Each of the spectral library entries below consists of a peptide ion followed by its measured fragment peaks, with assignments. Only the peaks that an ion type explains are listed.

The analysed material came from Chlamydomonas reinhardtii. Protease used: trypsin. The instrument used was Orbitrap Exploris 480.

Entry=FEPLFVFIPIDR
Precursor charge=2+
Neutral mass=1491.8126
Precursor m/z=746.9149
#Peak m/z,height,label
1006.574,1.00,y8
760.436,0.91,y6
859.504,0.76,y7
183.150,0.63,internal PL-CO
500.283,0.59,y4
211.144,0.55,internal PL
358.213,0.45,internal PLF
1216.711,0.41,y10
613.368,0.31,y5
175.119,0.29,y1
249.124,0.26,a2
1119.657,0.19,y9
277.119,0.18,b2
608.859,0.17,y10++
457.282,0.15,internal PLFV
604.350,0.13,internal PLFVF
374.171,0.09,b3
483.258,0.09,y4-NH3
247.145,0.06,internal FV
219.150,0.06,internal FV-CO
634.326,0.06,b5
261.161,0.05,internal LF
717.436,0.05,internal PLFVFI
394.214,0.04,internal FVF
487.257,0.04,b4
469.246,0.03,b4-H2O
233.166,0.03,internal LF-CO
403.230,0.03,y3
733.392,0.02,b6
227.103,0.02,internal EP
326.173,0.02,internal PID
Chance of being right: 99%

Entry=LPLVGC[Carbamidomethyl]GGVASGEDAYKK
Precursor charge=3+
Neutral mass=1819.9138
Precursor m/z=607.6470
#Peak m/z,height,label
897.431,1.00,y8
968.471,0.90,y9
754.394,0.54,b8
810.402,0.54,y7
211.144,0.50,b2
183.150,0.48,a2
853.465,0.33,b9
749.356,0.27,y15++
699.822,0.25,y14++
484.738,0.23,y9++
449.221,0.21,y8++
275.209,0.20,y2
228.136,0.20,internal GVA
509.309,0.19,y4
Chance of being right: 99%

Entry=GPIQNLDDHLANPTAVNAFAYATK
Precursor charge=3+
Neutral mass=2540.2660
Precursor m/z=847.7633
#Peak m/z,height,label
885.448,1.00,y8
886.450,1.00,y8 isotope
1253.655,0.90,y12
1056.558,0.81,y10 isotope
1055.555,0.74,y10
984.517,0.71,y9
248.161,0.61,y2
553.299,0.58,y5
482.264,0.56,y4
319.198,0.54,y3
700.368,0.53,y6
268.166,0.52,b3
771.403,0.51,y7
1288.628,0.45,b12
240.171,0.45,a3
1157.598,0.41,y11 isotope
1174.587,0.36,b11
495.736,0.31,b9++
1156.603,0.31,y11
Chance of being right: 99%

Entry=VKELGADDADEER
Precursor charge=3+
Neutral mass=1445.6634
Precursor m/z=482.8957
#Peak m/z,height,label
302.099,1.00,internal ADD
548.232,0.35,y4
175.120,0.18,y1
619.269,0.15,y5
433.204,0.15,y3
304.162,0.12,y2
734.298,0.08,y6
828.409,0.05,b8
849.320,0.03,y7
158.093,0.03,y1-NH3
415.194,0.03,y3-H2O
Chance of being right: 99%

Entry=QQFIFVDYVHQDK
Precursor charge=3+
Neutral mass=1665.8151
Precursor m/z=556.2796
#Peak m/z,height,label
904.417,1.00,y7
527.258,0.91,y4
240.099,0.60,b2-NH3
499.267,0.47,b4-H2O
626.327,0.36,y5
789.391,0.36,y6
646.337,0.36,b5-H2O
1003.486,0.33,y8
387.165,0.32,b3-NH3
239.114,0.27,b2-H2O
860.434,0.25,b7-H2O
1150.558,0.24,y9
386.182,0.24,b3-H2O
390.199,0.24,y3
575.781,0.24,y9++
373.173,0.21,y3-NH3
Chance of being right: 99%